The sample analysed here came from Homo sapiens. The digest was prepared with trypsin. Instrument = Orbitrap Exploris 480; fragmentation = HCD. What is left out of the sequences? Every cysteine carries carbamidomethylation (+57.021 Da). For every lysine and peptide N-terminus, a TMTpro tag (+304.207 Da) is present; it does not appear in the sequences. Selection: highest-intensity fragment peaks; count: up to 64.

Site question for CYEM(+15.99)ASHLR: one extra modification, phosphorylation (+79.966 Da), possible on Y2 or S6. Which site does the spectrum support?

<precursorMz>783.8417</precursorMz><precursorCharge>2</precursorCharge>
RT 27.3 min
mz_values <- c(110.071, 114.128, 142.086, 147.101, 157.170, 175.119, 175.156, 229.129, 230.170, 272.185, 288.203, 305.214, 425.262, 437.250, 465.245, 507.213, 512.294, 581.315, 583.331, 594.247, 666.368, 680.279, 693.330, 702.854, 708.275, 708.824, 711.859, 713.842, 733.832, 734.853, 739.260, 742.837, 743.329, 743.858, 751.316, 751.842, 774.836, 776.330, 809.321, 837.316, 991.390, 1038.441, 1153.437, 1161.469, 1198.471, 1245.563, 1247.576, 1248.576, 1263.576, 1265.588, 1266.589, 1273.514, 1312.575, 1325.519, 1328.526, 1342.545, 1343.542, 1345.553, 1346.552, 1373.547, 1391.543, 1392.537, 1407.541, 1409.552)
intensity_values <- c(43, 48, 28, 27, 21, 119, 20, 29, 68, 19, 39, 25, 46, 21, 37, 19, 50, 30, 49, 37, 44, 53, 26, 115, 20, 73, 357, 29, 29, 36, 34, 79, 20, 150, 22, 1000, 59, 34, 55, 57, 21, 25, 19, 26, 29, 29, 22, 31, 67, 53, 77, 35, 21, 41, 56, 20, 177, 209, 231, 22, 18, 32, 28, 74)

Supporting ion data: y4 at 512.294, y5 at 583.331 and b3 at 837.316. Fit: Y2, not S6. The modification resides on Y2; written in full, CY(+79.97)EM(+15.99)ASHLR.

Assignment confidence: 99%
Annotation:
imm. H	110.071
y1	175.119
y2	288.203
intact tag	305.214
y3	425.262
a1	437.250
b1	465.245
y4	512.294
y5	583.331
y6-CH4SO	666.368
a2	680.279
b2	708.275
parent-H3PO4²⁺	734.853
parent-CH4SO²⁺	751.842
parent-H2O²⁺	774.836
a3	809.321
b3	837.316
b5-CH4SO	991.390
y8-CH4SO	1038.441